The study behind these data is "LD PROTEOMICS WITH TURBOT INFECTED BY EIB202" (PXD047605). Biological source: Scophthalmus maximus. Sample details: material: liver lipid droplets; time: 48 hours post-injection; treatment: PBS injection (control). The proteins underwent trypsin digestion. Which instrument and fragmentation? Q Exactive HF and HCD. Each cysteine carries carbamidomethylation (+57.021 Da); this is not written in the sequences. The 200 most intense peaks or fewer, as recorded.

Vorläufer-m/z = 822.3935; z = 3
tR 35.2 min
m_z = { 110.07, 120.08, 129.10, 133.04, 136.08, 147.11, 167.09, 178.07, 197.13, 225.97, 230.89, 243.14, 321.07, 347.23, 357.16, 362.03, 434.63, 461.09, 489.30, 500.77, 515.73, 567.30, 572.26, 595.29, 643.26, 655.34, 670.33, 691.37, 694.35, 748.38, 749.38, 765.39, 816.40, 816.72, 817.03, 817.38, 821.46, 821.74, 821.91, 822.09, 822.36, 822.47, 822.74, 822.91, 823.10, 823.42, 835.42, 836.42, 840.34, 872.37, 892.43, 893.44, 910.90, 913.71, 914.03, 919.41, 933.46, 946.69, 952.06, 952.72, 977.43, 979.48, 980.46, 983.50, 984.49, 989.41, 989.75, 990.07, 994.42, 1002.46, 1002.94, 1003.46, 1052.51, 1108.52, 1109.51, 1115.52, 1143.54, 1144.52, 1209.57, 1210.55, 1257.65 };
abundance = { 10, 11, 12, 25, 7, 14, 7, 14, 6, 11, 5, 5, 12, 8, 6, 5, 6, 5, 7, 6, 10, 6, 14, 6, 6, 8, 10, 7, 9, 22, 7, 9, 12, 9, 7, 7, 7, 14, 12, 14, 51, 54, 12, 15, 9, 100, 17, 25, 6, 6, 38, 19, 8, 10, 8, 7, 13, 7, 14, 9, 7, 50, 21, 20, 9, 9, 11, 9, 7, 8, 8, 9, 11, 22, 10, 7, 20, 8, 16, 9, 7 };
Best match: LASGEHVAAFCLTESGSGSDAASIK
Chance of being right: 0.99
Mods: only the fixed ones; Formula: C103H165N29O39S; Bond coverage: 16 of 24; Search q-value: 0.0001; Observed mass: 2464.159 Da; Order not shown by the fragments: L1-H6, S19-D20, S23-I24
Fragment ions:
  110.07 imm H
  120.08 imm F
  129.10 y_1-H2O
  133.04 imm C(cam)
  147.11 y_1
  347.23 y_3
  489.30 y_5
  572.26 b_11^2
  595.29 b_6
  670.33 b_13-H2O^2
  691.37 y_7
  694.35 b_7
  748.38 y_8
  765.39 b_8
  816.40 p-H2O^3
  816.72 p-NH3^3
  835.42 y_9
  836.42 b_9
  892.43 y_10
  893.44 y_10+i
  979.48 y_11
  983.50 b_10
  1108.52 y_12
  1143.54 b_11
  1209.57 y_13